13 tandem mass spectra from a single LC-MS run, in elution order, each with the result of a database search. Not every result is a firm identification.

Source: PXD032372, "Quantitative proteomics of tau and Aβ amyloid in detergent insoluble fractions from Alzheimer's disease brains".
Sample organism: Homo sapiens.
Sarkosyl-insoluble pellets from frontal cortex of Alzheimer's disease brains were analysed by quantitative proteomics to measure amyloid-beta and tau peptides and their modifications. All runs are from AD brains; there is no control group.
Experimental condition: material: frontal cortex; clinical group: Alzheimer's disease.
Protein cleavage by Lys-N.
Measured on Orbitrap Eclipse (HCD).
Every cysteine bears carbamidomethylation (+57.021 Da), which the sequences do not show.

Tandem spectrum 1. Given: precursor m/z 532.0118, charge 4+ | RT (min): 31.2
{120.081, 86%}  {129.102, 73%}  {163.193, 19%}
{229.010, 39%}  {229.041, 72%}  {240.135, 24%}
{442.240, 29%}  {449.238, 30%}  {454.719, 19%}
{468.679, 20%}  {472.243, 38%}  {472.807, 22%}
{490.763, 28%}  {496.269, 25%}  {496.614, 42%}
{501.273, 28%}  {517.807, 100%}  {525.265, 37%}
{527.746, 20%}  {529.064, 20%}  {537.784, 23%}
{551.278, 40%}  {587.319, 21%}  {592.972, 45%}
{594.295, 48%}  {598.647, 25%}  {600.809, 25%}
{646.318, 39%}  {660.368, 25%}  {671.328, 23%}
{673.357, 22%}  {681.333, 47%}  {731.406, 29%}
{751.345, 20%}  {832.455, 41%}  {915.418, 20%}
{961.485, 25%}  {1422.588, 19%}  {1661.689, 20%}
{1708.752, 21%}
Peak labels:
m/z 660.368: y(5)
m/z 731.406: y(6)
m/z 832.455: y(7)
m/z 961.485: y(8)
m/z 537.784: y(9)^2
m/z 646.318: y(11)^2
m/z 129.102: b(2)^2
m/z 472.243: y(8)-H2O^2
m/z 527.746: precursor-NH3^4
Putative peptide: KKM[+15.9949]EDSVGCLETAEEVKR, 0.90
Formula: C86H149N25O33S2 | Intensity explained: 23% | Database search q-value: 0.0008 | Protein: Myosin-9 (MYH9, P35579) | Position in protein: 1371-1388 | Order not shown by the fragments: M3-V7, G8-C9, E14-R18

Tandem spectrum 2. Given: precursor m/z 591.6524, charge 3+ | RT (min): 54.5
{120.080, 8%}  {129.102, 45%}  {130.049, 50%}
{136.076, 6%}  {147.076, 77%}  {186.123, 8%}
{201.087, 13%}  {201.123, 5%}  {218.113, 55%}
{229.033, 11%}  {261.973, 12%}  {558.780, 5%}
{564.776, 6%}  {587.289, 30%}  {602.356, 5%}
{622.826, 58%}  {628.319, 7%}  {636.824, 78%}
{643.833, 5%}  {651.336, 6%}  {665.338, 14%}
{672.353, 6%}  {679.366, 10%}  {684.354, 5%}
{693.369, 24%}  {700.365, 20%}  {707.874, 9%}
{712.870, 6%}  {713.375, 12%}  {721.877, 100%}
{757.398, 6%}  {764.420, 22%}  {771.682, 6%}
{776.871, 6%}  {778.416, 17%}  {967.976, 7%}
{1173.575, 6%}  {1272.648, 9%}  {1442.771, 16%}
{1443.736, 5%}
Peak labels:
m/z 147.076: y(1)
m/z 218.113: y(2)
m/z 558.780: b(11)^2
m/z 1173.575: b(12)
m/z 587.289: b(12)^2
m/z 1272.648: b(13)
m/z 636.824: b(13)^2
m/z 693.369: b(14)^2
m/z 721.877: b(15)^2
m/z 778.416: b(16)^2
m/z 130.049: y(1)-NH3
m/z 201.087: y(2)-NH3
m/z 628.319: b(13)-NH3^2
m/z 684.354: b(14)-H2O^2
m/z 712.870: b(15)-H2O^2
Putative peptide: KTGNAGSRLACGVIGIAQ, 0.90
Formula: C73H129N25O24S | Intensity explained: 61% | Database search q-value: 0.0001 | Protein: Superoxide dismutase [Cu-Zn] (SOD1, P00441) | Position in protein: 137-154 | Order not shown by the fragments: K1-C11

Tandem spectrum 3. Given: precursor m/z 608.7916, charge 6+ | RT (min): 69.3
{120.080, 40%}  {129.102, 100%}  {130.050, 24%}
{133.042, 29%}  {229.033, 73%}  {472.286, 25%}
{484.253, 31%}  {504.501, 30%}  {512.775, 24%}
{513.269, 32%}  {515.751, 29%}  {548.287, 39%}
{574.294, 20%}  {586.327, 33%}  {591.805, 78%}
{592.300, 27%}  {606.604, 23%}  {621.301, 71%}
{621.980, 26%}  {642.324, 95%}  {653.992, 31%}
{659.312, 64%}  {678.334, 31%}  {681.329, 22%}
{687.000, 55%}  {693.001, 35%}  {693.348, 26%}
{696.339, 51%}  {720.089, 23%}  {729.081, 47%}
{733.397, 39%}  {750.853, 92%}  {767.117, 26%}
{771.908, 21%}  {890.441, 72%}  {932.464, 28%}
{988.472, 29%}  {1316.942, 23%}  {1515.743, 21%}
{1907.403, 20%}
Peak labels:
m/z 472.286: y(4)
m/z 733.397: y(6)
m/z 484.253: y(8)^2
m/z 512.775: y(9)^2
m/z 548.287: y(10)^2
m/z 591.805: y(11)^2
m/z 642.324: y(12)^2
m/z 750.853: y(14)^2
m/z 586.327: b(6)
m/z 621.301: b(17)^3
m/z 988.472: b(18)^2
m/z 659.312: b(18)^3
m/z 693.001: b(19)^3
m/z 120.080: Imm-F
m/z 133.042: Imm-C(cam)
Putative peptide: KGLTEGLHGFHVHEFGDNTAGCTSAGPHFNPLSR, 0.90
Formula: C159H235N49O49S | Intensity explained: 45% | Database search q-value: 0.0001 | Protein: Superoxide dismutase [Cu-Zn] (SOD1, P00441) | Position in protein: 37-70 | Order not shown by the fragments: K1-G6, L7-D17, G21-C22, P27-H28, F29-N30, P31-R34

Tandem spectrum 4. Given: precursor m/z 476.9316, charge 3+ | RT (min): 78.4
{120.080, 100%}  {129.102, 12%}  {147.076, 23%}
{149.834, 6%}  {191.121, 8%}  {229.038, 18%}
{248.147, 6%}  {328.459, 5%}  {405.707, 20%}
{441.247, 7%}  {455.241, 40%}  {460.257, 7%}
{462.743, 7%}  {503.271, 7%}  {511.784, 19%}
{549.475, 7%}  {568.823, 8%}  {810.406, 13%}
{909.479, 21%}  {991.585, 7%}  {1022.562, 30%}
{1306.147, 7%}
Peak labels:
m/z 147.076: y(2)
m/z 810.406: b(7)
m/z 405.707: b(7)^2
m/z 909.479: b(8)
m/z 455.241: b(8)^2
m/z 1022.562: b(9)
m/z 511.784: b(9)^2
m/z 503.271: b(9)-NH3^2
m/z 120.080: Imm-F
Putative peptide: KSHTDQLVLIFAG, 0.90
Formula: C65H105N17O19 | Intensity explained: 73% | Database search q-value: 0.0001 | Protein: Ubiquilin-1 (UBQLN1, Q9UMX0) | Position in protein: 70-82 | Order not shown by the fragments: K1-L7, I10-F11, A12-G13

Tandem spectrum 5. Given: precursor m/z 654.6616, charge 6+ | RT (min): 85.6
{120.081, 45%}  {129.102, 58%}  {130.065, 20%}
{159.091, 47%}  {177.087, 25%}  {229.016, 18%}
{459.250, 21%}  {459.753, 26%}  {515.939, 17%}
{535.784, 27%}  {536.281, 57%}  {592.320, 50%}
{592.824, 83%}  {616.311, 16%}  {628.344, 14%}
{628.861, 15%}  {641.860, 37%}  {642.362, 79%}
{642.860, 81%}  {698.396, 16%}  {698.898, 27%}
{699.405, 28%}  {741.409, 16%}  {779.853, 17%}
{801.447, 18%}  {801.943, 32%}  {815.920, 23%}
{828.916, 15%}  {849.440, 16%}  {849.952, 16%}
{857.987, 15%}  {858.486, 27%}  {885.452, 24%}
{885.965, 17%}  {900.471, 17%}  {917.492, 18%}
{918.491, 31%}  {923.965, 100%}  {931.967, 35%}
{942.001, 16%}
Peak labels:
m/z 828.916: y(14)^2
m/z 885.452: y(15)^2
m/z 942.001: y(16)^2
m/z 628.344: y(16)^3
m/z 779.853: b(14)^2
m/z 120.081: Imm-F
Putative peptide: KDCVGPEVEKACANPAAGSVILLENLRFHVEEEGKG, 0.60

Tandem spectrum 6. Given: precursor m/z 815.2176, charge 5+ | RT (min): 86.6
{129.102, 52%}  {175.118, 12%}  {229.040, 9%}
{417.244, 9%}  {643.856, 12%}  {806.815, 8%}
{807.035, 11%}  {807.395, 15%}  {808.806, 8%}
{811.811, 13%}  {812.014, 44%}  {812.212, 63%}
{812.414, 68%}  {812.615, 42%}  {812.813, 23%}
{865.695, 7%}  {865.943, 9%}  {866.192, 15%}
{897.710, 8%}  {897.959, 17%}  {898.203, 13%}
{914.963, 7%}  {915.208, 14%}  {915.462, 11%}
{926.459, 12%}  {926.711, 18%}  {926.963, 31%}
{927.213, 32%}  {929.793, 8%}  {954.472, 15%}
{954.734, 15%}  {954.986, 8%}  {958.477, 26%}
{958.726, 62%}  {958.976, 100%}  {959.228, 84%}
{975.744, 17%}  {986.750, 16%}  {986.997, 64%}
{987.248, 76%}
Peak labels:
m/z 175.118: y(1)
m/z 417.244: y(3)
m/z 643.856: y(11)^2
m/z 954.472: y(25)^3
m/z 811.811: precursor-NH3^5
m/z 812.014: precursor-NH3^5 13C
m/z 812.212: precursor-NH3^5 13C2
m/z 812.414: precursor-NH3^5 13C3
Putative peptide: KLQDETNLRLEAENNLAAYRQEADEATLARLDLER, 0.60

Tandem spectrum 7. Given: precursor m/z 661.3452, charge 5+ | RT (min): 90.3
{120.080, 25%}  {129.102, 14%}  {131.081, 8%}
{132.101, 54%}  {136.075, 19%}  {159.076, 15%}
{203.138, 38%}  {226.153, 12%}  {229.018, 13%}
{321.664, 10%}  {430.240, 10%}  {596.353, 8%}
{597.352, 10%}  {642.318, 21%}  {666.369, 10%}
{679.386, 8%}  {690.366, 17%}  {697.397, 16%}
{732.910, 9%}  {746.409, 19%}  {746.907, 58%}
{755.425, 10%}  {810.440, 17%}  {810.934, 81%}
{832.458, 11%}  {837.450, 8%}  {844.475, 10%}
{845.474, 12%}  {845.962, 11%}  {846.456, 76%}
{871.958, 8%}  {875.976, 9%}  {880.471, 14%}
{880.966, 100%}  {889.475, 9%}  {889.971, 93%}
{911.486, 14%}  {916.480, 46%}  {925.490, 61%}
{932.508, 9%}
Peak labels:
m/z 430.240: y(4)
m/z 642.318: y(6)
m/z 321.664: y(6)^2
m/z 597.352: b(5)
m/z 871.958: b(16)^2
m/z 666.369: b(6)-H2O
m/z 136.075: Imm-Y
Putative peptide: KNRPTSISWDGLDSGKLYTLVLTDPDAPSR, 0.60

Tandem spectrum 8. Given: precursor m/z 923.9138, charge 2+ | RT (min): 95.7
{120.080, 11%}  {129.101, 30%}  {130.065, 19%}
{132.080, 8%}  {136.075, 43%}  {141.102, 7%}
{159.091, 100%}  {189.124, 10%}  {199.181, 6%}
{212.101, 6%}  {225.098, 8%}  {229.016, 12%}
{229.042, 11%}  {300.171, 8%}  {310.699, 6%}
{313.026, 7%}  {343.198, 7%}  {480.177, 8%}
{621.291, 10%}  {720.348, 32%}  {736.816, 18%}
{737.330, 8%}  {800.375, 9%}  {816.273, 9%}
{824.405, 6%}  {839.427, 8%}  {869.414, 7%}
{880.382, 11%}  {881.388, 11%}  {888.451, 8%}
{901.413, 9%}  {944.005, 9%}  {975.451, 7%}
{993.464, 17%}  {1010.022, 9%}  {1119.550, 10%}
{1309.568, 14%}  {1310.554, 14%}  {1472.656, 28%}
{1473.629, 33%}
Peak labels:
m/z 189.124: y(2)
m/z 343.198: b(3)
m/z 621.291: b(5)
m/z 720.348: b(6)
m/z 880.382: b(7)
m/z 993.464: b(8)
m/z 1309.568: b(11)
m/z 1472.656: b(12)
m/z 736.816: b(12)^2
m/z 975.451: b(8)-H2O
m/z 300.171: int WL
m/z 136.075: Imm-Y
m/z 159.091: Imm-W
m/z 881.388: b(7) 13C
Putative peptide: KDVDYVCISDNYWLG, 0.99
Formula: C83H119N19O27S | Intensity explained: 54% | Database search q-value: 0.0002 | Protein: Cytosolic non-specific dipeptidase (CNDP2, Q96KP4) | Position in protein: 186-200 | Order not shown by the fragments: K1-V3, D4-Y5, S9-N11, L14-G15

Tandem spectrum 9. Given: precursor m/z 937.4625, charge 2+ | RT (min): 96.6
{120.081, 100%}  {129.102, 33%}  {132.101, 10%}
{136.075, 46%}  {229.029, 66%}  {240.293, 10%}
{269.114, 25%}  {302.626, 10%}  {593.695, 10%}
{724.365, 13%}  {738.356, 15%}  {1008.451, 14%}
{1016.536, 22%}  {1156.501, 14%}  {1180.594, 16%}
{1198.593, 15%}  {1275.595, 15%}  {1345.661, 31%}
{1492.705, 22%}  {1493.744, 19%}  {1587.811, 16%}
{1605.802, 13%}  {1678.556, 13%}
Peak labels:
m/z 269.114: y(2)
m/z 1198.593: b(12)
m/z 1345.661: b(13)
m/z 1492.705: b(14)
m/z 1605.802: b(15)
m/z 1180.594: b(12)-H2O
m/z 738.356: b(14)-NH3^2
m/z 1587.811: b(15)-H2O
m/z 120.081: Imm-F
m/z 136.075: Imm-Y
Putative peptide: KTTPPVLDSDGSFFLYS, 0.90
Formula: C87H128N18O28 | Intensity explained: 55% | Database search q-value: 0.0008 | Order not shown by the fragments: K1-S12, Y16-S17

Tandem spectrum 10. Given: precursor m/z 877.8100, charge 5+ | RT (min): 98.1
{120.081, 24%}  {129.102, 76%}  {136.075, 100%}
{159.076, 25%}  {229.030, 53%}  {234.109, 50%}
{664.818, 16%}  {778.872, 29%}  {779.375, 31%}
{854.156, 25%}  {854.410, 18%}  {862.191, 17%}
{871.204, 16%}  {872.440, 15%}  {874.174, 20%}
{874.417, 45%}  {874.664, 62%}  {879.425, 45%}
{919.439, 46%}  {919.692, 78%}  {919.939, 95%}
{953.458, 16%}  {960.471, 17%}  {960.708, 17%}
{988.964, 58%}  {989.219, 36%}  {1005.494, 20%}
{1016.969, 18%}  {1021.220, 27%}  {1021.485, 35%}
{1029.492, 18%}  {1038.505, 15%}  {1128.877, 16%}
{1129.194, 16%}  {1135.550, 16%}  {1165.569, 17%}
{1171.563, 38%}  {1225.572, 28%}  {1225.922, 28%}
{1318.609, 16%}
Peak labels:
m/z 234.109: y(3)
m/z 779.375: y(14)^2
m/z 1005.494: b(8)
m/z 664.818: b(11)^2
m/z 778.872: b(13)^2
m/z 1038.505: b(18)^2
m/z 1135.550: b(20)^2
m/z 1225.572: b(32)^3
m/z 1029.492: b(18)-H2O^2
m/z 874.417: precursor-NH3^5
m/z 120.081: Imm-F
m/z 136.075: Imm-Y
Putative peptide: KFWEVISDEHGIDPTGTYHGDSDLQLDRISVYYNEATGG, 0.60

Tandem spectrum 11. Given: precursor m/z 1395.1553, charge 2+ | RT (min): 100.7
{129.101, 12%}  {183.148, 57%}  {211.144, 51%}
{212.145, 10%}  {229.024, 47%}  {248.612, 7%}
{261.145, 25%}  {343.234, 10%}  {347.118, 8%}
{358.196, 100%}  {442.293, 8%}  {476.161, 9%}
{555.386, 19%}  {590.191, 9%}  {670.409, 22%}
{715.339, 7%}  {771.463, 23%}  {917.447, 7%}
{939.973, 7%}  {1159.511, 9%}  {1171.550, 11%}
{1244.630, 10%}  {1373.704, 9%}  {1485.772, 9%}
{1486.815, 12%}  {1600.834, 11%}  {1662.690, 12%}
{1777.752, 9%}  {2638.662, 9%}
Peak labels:
m/z 261.145: y(2)
m/z 358.196: y(3)
m/z 343.234: b(3)
m/z 555.386: b(5)
m/z 670.409: b(6)
m/z 771.463: b(7)
m/z 1244.630: b(12)
m/z 1485.772: b(14)
m/z 183.148: int PI-CO
m/z 211.144: int PI
m/z 347.118: int CW
m/z 476.161: int CWE
Putative peptide: KLTVIDTPGFGDQINNENCWEPIE, 0.90
Formula: C122H185N31O42S | Intensity explained: 64% | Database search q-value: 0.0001 | Protein: Neuronal-specific septin-3 (SEPTIN3, Q9UH03) | Position in protein: 120-143 | Order not shown by the fragments: K1-T3, V4-I5, P8-D12, Q13-I14, N15-E21, I23-E24

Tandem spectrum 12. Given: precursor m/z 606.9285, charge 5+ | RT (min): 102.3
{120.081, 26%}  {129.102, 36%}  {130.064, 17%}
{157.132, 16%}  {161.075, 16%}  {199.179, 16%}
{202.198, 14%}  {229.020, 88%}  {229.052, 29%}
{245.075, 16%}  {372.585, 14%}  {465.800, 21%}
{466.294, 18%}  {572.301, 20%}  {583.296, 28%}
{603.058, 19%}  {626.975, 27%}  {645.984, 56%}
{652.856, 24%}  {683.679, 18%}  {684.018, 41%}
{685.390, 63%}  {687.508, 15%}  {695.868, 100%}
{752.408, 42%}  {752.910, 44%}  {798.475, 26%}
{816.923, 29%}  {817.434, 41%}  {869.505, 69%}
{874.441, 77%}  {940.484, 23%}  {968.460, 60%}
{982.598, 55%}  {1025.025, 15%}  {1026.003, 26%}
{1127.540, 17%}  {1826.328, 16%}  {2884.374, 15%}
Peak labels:
m/z 465.800: y(8)^2
m/z 695.868: y(12)^2
m/z 752.408: y(13)^2
m/z 816.923: y(14)^2
m/z 874.441: y(15)^2
m/z 583.296: y(15)^3
m/z 626.975: y(16)^3
m/z 968.460: y(17)^2
m/z 645.984: y(17)^3
m/z 1025.025: y(18)^2
m/z 683.679: y(18)^3
m/z 572.301: b(5)
m/z 685.390: b(6)
m/z 798.475: b(7)
m/z 869.505: b(8)
m/z 982.598: b(9)
m/z 245.075: int DE
m/z 684.018: y(18)^3 13C
m/z 752.910: y(13)^2 13C
Putative peptide: KSLQDIIAILGMDELSEEDKLTVSRAR, 0.90
Formula: C129H224N36O45S | Intensity explained: 62% | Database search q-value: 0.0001 | Protein: ATP synthase F(1) complex subunit beta, mitochondrial (ATP5F1B, P06576) | Position in protein: 432-458 | Order not shown by the fragments: K1-D5, S16-D19, K20-R27

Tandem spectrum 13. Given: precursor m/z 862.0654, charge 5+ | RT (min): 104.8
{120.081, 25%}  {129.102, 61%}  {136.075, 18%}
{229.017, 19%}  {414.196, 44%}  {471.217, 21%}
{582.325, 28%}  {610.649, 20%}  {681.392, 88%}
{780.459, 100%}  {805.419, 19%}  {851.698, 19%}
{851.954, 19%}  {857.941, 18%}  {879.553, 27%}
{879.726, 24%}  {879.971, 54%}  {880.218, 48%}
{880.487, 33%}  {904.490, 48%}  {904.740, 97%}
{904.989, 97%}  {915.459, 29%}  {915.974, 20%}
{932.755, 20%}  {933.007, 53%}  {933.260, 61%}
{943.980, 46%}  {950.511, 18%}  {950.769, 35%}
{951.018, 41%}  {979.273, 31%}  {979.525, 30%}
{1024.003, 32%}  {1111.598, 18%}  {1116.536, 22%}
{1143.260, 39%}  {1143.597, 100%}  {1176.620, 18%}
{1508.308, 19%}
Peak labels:
m/z 414.196: y(5)
m/z 471.217: y(6)
m/z 1143.260: y(31)^3
m/z 582.325: b(6)
m/z 681.392: b(7)
m/z 780.459: b(8)
m/z 136.075: Imm-Y
m/z 1143.597: y(31)^3 13C
Putative peptide: KVAAPDVVVPTLDTVRHEALLYTWLAEHKPLVLCGPPGSG, 0.60